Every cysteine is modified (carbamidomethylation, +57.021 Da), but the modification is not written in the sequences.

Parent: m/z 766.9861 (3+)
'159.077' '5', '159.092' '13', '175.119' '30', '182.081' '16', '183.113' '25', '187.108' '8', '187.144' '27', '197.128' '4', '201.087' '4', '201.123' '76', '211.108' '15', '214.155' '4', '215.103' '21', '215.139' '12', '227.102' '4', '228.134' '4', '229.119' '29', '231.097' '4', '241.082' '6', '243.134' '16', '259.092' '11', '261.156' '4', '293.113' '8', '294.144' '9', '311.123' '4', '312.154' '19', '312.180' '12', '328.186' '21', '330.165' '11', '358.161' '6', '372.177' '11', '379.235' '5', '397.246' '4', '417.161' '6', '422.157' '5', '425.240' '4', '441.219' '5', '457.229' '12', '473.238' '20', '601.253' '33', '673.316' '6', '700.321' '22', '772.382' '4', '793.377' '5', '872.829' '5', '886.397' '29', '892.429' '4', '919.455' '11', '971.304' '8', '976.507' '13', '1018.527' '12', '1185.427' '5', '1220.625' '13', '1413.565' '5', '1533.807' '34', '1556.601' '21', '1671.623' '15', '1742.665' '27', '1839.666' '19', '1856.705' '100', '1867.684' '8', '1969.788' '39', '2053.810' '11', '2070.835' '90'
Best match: EVTINADTTCGNDWVCEHR plus a sodium ion in place of a proton (+21.982 Da), site not determined
How sure: 0.90
Ion assignments:
'159.077' '5' = unknown, '159.092' '13' = imm(W), '175.119' '30' = y1+, '182.081' '16' = unknown, '183.113' '25' = unknown, '187.108' '8' = unknown, '187.144' '27' = int. TI-CO, '197.128' '4' = int. TI-H2O, '201.087' '4' = unknown, '201.123' '76' = a2+, '211.108' '15' = b2-H2O+, '214.155' '4' = unknown, '215.103' '21' = unknown, '215.139' '12' = int. TI, '227.102' '4' = unknown, '228.134' '4' = int. IN, '229.119' '29' = b2+, '231.097' '4' = unknown, '241.082' '6' = unknown, '243.134' '16' = unknown, '259.092' '11' = unknown, '261.156' '4' = unknown, '293.113' '8' = unknown, '294.144' '9' = unknown, '311.123' '4' = unknown, '312.154' '19' = b3-H2O+, '312.180' '12' = y2+, '328.186' '21' = unknown, '330.165' '11' = b3+, '358.161' '6' = unknown, '372.177' '11' = unknown, '379.235' '5' = unknown, '397.246' '4' = unknown, '417.161' '6' = unknown, '422.157' '5' = unknown, '425.240' '4' = b4-H2O+, '441.219' '5' = y3+, '457.229' '12' = unknown, '473.238' '20' = unknown, '601.253' '33' = y4+, '673.316' '6' = unknown, '700.321' '22' = y5+, '772.382' '4' = unknown, '793.377' '5' = unknown, '872.829' '5' = unknown, '886.397' '29' = y6+, '892.429' '4' = unknown, '919.455' '11' = unknown, '971.304' '8' = unknown, '976.507' '13' = unknown, '1018.527' '12' = unknown, '1185.427' '5' = unknown, '1220.625' '13' = unknown, '1413.565' '5' = b13+, '1533.807' '34' = unknown, '1556.601' '21' = unknown, '1671.623' '15' = y13+, '1742.665' '27' = y14+, '1839.666' '19' = y15-NH3+, '1856.705' '100' = y15+, '1867.684' '8' = unknown, '1969.788' '39' = y16+, '2053.810' '11' = y17-NH3+, '2070.835' '90' = y17+

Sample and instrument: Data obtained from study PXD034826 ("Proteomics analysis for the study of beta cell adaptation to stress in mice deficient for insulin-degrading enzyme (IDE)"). This sample is of Mus musculus origin. Experimental condition: strain: NOD; material: pancreatic islets. Digestion: trypsin. Tandem mass spectra were obtained on timsTOF. Note that fragments of known charge are reported as if singly charged.